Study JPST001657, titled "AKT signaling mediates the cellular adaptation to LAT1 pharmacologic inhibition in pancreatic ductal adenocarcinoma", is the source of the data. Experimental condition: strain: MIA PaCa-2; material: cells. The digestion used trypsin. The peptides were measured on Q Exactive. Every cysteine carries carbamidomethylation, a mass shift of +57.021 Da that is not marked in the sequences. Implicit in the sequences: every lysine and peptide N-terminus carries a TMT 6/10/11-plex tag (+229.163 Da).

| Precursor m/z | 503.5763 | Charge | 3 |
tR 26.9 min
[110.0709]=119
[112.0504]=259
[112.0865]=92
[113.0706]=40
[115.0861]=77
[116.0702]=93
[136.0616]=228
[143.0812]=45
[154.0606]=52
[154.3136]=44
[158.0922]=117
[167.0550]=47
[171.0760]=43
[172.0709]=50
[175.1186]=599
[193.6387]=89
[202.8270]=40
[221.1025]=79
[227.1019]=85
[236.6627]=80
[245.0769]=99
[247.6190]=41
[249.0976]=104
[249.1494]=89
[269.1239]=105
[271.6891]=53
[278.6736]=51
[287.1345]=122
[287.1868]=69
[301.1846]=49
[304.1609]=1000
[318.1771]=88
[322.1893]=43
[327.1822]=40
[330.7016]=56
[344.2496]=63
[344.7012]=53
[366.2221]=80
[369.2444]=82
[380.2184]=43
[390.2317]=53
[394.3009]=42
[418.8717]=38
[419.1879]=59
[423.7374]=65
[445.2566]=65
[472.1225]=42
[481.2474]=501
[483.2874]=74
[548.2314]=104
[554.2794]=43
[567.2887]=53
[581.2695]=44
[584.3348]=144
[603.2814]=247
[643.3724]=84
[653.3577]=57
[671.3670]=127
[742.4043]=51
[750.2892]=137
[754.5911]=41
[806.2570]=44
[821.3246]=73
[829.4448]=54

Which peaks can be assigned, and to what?
y2 304.1609; y1 175.1186; b7²⁺ 481.2474; b9²⁺ 603.2814; b3-NH3 584.3348; y6 750.2892; b4-NH3 671.3670; y2-NH3 287.1345; y1-NH3 158.0922; y4 548.2314; int DE 245.0769; R-NH3 immonium 112.0865; b1²⁺ 193.6387; b2-NH3 483.2874; y7 821.3246; b6²⁺ 423.7374; y3 419.1879; b4²⁺ 344.7012; b5-NH3 742.4043; b3²⁺ 301.1846; b5²⁺ 380.2184

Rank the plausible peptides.
1. RNTSASDEDER: secure

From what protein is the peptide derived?
Leucine-rich repeat flightless-interacting protein 1 (LRRFIP1, Q32MZ4), residues 63 to 73.

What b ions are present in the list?
b1, b3, b4, b5, b6, b7 and b9.

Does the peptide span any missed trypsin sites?
missed=1; after R1.